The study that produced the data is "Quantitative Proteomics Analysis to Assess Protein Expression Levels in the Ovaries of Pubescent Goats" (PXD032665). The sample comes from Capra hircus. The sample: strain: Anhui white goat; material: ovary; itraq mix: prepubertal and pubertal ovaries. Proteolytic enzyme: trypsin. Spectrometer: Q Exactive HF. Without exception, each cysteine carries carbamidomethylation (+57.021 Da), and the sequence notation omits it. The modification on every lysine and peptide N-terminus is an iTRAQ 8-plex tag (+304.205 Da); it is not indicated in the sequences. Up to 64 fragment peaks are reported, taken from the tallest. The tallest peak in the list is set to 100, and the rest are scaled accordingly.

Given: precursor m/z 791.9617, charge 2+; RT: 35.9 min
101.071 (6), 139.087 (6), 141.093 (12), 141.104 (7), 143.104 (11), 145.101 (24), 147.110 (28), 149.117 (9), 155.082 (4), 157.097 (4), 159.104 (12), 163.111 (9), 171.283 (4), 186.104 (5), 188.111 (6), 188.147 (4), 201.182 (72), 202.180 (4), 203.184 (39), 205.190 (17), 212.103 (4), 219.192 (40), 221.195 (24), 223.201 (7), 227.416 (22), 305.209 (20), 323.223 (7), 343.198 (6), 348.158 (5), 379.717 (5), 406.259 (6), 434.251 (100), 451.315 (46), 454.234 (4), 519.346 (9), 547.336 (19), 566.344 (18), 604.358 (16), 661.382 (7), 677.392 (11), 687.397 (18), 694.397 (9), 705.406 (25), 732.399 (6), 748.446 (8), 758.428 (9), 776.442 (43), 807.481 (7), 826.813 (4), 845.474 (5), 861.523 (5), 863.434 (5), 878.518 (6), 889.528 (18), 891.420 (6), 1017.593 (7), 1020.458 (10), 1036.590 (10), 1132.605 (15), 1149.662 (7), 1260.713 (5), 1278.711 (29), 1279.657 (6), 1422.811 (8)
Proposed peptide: ELGTALQDK
Match probability: 99%
Formula: C55[13C]14H119N17[15N]2O22
Theoretical neutral mass: 1581.9187 Da
Cleavages seen: 8 of 8
Peak annotations:
m/z 451.315: y1
m/z 566.344: y2
m/z 694.397: y3
m/z 807.481: y4
m/z 878.518: y5
m/z 1036.590: y7
m/z 1149.662: y8
m/z 434.251: b1
m/z 547.336: b2
m/z 604.358: b3
m/z 705.406: b4
m/z 776.442: b5
m/z 889.528: b6
m/z 1017.593: b7
m/z 1132.605: b8
m/z 687.397: b4-H2O
m/z 758.428: b5-H2O
m/z 406.259: a1
m/z 519.346: a2
m/z 748.446: a5
m/z 861.523: a6
m/z 343.198: int LGTA
m/z 101.071: immonium Q
m/z 305.209: whole tag